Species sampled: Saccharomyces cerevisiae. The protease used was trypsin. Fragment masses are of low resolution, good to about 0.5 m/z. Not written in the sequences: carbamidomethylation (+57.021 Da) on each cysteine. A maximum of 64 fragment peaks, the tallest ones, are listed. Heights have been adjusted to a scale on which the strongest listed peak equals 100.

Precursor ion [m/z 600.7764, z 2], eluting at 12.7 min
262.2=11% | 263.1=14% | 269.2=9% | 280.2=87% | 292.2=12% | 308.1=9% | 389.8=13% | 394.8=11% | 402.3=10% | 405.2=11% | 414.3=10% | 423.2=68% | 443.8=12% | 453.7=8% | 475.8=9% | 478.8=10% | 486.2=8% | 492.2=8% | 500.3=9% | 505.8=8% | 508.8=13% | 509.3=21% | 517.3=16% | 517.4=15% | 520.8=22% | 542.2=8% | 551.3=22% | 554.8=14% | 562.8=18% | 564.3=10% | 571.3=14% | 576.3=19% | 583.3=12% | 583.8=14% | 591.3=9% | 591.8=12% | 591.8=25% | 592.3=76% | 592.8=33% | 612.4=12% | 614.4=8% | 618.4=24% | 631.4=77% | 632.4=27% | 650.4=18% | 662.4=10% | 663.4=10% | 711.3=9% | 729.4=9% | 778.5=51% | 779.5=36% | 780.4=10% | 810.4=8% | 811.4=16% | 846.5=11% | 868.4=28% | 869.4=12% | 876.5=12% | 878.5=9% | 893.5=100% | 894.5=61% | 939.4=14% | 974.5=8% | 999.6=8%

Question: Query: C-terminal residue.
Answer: K, that is, lysine.

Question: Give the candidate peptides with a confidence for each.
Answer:
* CFDFNDVRK - 0.99

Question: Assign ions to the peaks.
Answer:
m/z 402.3: y3
m/z 517.3: y4
m/z 631.4: y5
m/z 778.5: y6
m/z 389.8: y6^2+
m/z 893.5: y7
m/z 520.8: y8^2+
m/z 308.1: b2
m/z 423.2: b3
m/z 500.3: y4-NH3
m/z 614.4: y5-NH3
m/z 876.5: y7-NH3
m/z 405.2: b3-H2O
m/z 280.2: a2
m/z 591.8: precursor-H2O^2+
m/z 632.4: y5 13C
m/z 894.5: y7 13C

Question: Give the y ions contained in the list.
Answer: y3, y4, y5, y6, y7 and y8.

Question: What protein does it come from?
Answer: Tricalbin-3 (TCB3, Q03640), residues 564 to 572.